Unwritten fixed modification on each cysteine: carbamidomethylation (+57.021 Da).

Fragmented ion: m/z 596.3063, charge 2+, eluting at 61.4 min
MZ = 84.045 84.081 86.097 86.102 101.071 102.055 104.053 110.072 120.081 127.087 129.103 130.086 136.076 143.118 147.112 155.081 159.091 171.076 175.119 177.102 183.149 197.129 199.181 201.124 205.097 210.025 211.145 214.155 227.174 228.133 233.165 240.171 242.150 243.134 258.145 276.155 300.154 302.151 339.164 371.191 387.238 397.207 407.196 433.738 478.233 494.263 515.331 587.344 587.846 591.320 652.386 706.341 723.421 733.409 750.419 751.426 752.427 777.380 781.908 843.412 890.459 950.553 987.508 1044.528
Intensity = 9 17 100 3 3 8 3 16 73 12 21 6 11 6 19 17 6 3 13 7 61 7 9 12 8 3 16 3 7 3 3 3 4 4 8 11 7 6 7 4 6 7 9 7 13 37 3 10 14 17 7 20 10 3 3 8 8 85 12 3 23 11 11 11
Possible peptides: {"FGPIADIAMEK": "99%"}
PTMs: none | Molecular formula: C54H86N12O16S | Calculated monoisotopic mass: 1190.6005 Da | Share of listed intensity explained: 73% | Cleavages seen: 10 of 10 | From protein: Tight junction protein 2 (TJP2, Q9UDY2) | Location: 736-746 | Protein's organism: Homo sapiens | Precursor neutral mass: 1190.598 Da
Peak annotations:
mz,ion
84.045,imm E-H2O
84.081,imm K-NH3
86.097,imm L/I
102.055,imm E
104.053,imm M
120.081,imm F
127.087,GP-CO internal
129.103,y(1)-H2O
130.086,y(1)-NH3
147.112,y(1)
155.081,GP internal
177.102,a(2)
183.149,PI-CO internal
205.097,b(2)
211.145,PI internal
258.145,y(2)-H2O
276.155,y(2)
300.154,IAD internal
302.151,b(3)
371.191,ADIA internal
397.207,PIAD internal
407.196,y(3)
478.233,y(4)
494.263,y(9)^2
591.320,y(5)
706.341,y(6)
777.380,y(7)
890.459,y(8)
987.508,y(9)
1044.528,y(10)

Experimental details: Sample: Homo sapiens. Experimental condition: material: lung tissue; clinical group: adjacent non-malignant lung tissue; method: nanoLC-MS/MS, Q Exactive Plus, data-dependent, label-free. The peptide ions were fragmented by HCD.